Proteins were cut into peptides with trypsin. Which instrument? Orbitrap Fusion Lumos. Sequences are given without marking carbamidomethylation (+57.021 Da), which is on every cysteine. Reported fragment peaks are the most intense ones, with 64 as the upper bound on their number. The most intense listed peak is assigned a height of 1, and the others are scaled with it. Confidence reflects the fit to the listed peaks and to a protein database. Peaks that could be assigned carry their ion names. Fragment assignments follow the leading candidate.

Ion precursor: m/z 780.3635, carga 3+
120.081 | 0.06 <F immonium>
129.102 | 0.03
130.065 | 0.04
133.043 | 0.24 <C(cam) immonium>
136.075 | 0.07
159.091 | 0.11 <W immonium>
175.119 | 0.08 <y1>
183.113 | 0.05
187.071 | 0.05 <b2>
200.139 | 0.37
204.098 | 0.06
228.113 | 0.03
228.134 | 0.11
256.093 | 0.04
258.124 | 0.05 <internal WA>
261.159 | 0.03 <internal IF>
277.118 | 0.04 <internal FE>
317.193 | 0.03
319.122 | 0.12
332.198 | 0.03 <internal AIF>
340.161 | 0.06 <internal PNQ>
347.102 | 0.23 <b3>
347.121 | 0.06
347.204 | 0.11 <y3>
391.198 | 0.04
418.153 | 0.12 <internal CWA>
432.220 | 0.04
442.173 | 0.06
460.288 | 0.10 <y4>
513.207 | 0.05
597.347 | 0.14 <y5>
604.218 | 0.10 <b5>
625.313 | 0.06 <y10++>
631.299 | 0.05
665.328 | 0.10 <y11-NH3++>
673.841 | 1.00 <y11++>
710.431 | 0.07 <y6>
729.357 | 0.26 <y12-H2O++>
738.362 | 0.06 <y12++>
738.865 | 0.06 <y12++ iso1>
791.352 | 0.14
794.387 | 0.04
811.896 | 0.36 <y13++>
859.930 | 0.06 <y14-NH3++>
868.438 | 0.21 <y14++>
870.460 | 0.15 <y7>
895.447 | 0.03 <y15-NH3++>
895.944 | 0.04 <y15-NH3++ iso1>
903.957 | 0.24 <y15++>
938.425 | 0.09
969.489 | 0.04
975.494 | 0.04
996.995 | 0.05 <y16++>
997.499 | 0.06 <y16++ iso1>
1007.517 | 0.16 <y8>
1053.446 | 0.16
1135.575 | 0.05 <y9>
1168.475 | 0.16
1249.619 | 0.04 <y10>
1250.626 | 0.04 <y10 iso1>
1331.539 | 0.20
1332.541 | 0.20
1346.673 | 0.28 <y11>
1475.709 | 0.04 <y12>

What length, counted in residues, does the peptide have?
19 amino acid residues.

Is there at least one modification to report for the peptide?
No, nothing to report.

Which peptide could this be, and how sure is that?
1. GECWAIFEPNQHCIHITAR - 99%

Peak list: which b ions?
b2, b3 and b5.